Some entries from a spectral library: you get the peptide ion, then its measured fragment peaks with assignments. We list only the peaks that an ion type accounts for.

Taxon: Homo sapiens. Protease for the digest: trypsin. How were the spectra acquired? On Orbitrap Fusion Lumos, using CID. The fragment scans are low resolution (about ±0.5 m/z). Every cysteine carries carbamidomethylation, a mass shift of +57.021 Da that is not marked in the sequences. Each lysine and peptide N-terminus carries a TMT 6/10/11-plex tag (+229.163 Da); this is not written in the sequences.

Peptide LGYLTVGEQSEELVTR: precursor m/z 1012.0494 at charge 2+
400.31 33 b2
535.40 40 a3
563.45 80 b3
564.39 38 b3 M+1
617.39 34 y5
676.45 72 b4
759.59 35 b5-H2O
777.53 93 b5
778.52 50 b5 M+1
858.57 32 b6-H2O
876.56 68 b6
961.59 34 y8
1062.72 44 b8
1147.63 100 y10
1190.76 31 b9
1246.68 46 y11
1347.73 71 y12
Certainty: 99%

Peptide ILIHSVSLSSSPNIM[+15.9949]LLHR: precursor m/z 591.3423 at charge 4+
312.28 15 y2
353.86 37 b4++
397.47 52 b5++
425.29 18 y3
446.97 22 b6++
490.55 28 b7++
505.41 51 y8++
538.17 53 y4
548.84 14 y9++
569.48 47 b3
581.45 14 b9-H2O++
625.05 12 b10-H2O++
636.00 41 y11++
677.58 14 b11++
685.42 31 y5
692.60 29 y12++
730.22 13 b18+++
736.08 100 y13++
774.19 28 b13-H2O++
783.17 41 b13++
785.55 27 y14++
829.19 52 y15++
904.48 14 b15-NH3++ or b15-H2O++
1009.62 14 y8
Certainty: 99%